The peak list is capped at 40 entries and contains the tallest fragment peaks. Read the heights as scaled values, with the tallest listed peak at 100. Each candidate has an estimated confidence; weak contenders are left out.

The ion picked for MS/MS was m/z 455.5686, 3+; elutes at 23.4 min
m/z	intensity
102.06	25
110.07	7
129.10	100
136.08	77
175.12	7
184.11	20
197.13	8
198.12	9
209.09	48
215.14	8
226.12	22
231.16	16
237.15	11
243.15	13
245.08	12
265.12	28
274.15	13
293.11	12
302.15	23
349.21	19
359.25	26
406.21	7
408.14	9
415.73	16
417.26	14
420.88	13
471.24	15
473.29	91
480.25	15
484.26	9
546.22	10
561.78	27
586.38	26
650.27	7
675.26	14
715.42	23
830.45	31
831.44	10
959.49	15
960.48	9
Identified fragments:
175.12 → y1 +R
359.25 → y2 +K(+56.03)
473.29 → y3 +N
237.15 → y3++
586.38 → y4 +I
715.42 → y5 +E
830.45 → y6 +D
415.73 → y6++
959.49 → y7 +E
480.25 → y7++
561.78 → y8++ +Y
243.15 → b2 +NK
406.21 → b3 +Y
650.27 → b5 +ED
349.21 → y5-H2O++
471.24 → y7-H2O++
226.12 → b2-NH3
102.06 → Imm-E
136.08 → Imm-Y
Best match: NKYEDEINK(+56.03)R
Conf.: low
Lower-ranked matches: n/a
Measured neutral mass: 1363.684 Da

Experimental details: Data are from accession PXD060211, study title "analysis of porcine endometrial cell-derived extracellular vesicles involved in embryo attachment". The sample derives from Sus scrofa domesticus. EVs isolated from serum-free conditioned medium of primary endometrial cells; proteins separated by 12.5% SDS-PAGE, in-gel trypsin digestion; nano-RP C18 LC (100 min gradient) on Q Exactive Plus, DDA; emPAI quantification. enzyme=trypsin.